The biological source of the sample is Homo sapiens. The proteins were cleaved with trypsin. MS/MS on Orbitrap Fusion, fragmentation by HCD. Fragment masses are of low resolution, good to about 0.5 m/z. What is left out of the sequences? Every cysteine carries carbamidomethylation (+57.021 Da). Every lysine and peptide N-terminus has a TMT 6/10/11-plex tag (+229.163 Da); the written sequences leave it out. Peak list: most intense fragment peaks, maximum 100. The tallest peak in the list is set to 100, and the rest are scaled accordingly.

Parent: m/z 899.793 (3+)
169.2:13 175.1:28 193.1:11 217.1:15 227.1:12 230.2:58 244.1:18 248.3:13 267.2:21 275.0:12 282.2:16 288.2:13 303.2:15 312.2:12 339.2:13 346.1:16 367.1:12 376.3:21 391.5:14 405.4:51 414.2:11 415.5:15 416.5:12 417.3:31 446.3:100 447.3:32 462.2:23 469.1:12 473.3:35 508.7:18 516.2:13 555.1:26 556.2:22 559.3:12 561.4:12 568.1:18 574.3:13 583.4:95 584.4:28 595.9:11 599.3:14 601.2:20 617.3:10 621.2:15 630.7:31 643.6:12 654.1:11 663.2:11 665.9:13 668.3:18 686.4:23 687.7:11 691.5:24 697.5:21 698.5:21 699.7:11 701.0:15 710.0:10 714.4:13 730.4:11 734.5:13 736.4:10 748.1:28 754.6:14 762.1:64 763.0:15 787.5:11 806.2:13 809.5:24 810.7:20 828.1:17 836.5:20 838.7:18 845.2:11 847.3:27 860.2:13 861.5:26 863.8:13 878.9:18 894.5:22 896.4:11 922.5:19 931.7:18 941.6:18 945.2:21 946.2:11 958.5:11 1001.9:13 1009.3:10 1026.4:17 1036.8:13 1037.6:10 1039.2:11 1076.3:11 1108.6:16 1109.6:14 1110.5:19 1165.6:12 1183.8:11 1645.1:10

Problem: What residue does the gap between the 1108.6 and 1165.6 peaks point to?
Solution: A gap of 57.0 fits glycine (G), residue mass 57.0.

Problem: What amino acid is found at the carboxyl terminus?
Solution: Serine (S).

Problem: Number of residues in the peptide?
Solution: 22 residues in total.

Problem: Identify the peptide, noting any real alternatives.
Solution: TDHPEIGEGKPTPALSEEASSS
Confidence in the match: 0.99
Runners-up: nothing close

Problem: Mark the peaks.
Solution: 446.3 = b_2 | 583.4 = b_3 | 762.1 = b_10^2+ | 405.4 = b_5^2+ | 447.3 = b_2 isotope | 630.7 = b_14^3+ | 584.4 = b_3 isotope | 175.1 = y_2-H2O | 809.5 = y_8 or b_5 | 462.2 = y_5-H2O or b_6^2+ | 945.2 = y_17^2+ or b_14^2+ | 922.5 = b_6 | 1108.6 = b_8 | 303.2 = a_1 | 1001.9 = b_15^2+ | 860.2 = y_15^2+ | 1165.6 = b_9 | 193.1 = y_2

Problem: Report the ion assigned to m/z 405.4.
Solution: m/z 405.4 is identified as b_5^2+, representing the first 5 residues (TDHPE), charge 2+.